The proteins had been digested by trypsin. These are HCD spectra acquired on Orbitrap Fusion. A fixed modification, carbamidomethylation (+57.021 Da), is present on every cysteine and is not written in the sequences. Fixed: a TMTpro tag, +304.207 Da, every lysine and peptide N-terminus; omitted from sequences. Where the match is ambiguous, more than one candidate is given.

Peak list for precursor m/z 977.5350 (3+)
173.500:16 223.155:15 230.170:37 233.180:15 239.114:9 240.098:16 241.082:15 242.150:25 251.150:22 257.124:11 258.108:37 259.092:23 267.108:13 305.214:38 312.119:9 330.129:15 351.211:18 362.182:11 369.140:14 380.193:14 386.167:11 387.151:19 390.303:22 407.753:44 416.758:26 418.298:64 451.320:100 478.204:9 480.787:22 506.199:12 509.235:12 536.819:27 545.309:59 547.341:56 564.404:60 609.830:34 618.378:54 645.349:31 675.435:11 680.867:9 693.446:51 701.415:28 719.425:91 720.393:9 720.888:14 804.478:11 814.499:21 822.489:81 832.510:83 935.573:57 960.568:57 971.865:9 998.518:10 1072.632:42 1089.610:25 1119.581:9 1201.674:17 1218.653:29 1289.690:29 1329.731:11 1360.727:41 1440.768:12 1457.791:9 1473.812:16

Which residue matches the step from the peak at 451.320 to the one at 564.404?
Measured gap 113.084 versus residue mass 113.084: a match to leucine or isoleucine (L/I).

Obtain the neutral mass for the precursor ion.
2929.583 Da, found by subtracting 1.00728 from the m/z and multiplying the difference by 3.

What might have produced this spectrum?
LEATLQEEAAIQQEHLEELK (99%)

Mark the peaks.
m/z 451.320: y1
m/z 564.404: y2
m/z 693.446: y3
m/z 822.489: y4
m/z 935.573: y5
m/z 1072.632: y6
m/z 536.819: y6²⁺
m/z 1201.674: y7
m/z 1329.731: y8
m/z 1457.791: y9
m/z 418.298: b1
m/z 547.341: b2
m/z 618.378: b3
m/z 719.425: b4
m/z 832.510: b5
m/z 960.568: b6
m/z 1089.610: b7
m/z 1218.653: b8
m/z 1289.690: b9
m/z 1360.727: b10
m/z 1473.812: b11
m/z 998.518: b15²⁺
m/z 1119.581: b17²⁺
m/z 675.435: y3-H2O
m/z 804.478: y4-H2O
m/z 1440.768: y9-NH3
m/z 720.393: y9-H2O²⁺
m/z 720.888: y9-NH3²⁺
m/z 701.415: b4-H2O
m/z 814.499: b5-H2O
m/z 390.303: a1
m/z 971.865: precursor-NH3³⁺
m/z 223.155: HL-CO internal
m/z 239.114: EH-CO internal
m/z 240.098: QE-H2O internal
m/z 241.082: EE-H2O internal
m/z 242.150: LQ internal
m/z 251.150: HL internal
m/z 257.124: QQ internal
m/z 258.108: QE internal
m/z 259.092: EE internal
m/z 267.108: EH internal
m/z 312.119: EEA-H2O internal
m/z 330.129: EEA internal
m/z 362.182: EHL-H2O internal
m/z 369.140: QEE-H2O internal
m/z 380.193: EHL internal
m/z 386.167: QQE internal
m/z 387.151: QEE internal
m/z 509.235: EHLE internal
m/z 305.214: intact tag

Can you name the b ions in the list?
b1, b2, b3, b4, b5, b6, b7, b8, b9, b10, b11, b15 and b17.

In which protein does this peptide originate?
Mitochondrial proton/calcium exchanger protein (Letm1, Q5XIN6), residues 465 to 484.